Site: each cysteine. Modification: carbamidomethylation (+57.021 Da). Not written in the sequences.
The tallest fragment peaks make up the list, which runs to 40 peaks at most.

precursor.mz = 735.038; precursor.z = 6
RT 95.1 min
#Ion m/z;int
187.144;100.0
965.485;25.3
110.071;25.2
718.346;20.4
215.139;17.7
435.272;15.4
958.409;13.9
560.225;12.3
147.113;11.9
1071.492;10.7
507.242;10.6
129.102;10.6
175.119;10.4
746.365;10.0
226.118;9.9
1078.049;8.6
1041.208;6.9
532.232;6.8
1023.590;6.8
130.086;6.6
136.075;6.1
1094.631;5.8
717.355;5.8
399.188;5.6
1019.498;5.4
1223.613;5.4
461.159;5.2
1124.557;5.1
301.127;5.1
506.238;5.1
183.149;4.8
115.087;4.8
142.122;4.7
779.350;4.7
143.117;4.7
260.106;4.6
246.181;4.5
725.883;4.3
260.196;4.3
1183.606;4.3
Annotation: {"y1 +K": 147.113, "y2 +L": 260.196, "y3²⁺ +I": 187.144, "y12²⁺": 746.365, "y16²⁺": 965.485, "y18²⁺ +PQ": 1078.049, "b2 +TI": 215.139, "y1-H2O": 129.102, "y1-NH3": 130.086, "PQ internal": 226.118, "VC internal": 260.106, "YH internal": 301.127, "PSVD internal": 399.188, "CYH internal": 461.159, "VCYH internal": 560.225, "immonium H": 110.071, "immonium Y": 136.075}
Top hit: TIVCYHPSVDIPYEHTKPIPQPDLLHNNEETHEQILK
Confidence: 60%
Neutral mass: 4404.184 Da

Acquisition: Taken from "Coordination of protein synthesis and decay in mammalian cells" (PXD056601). In terms of species, the sample is from Mus musculus. Digested with trypsin. Fragmentation: HCD; instrument: Orbitrap Exploris 480.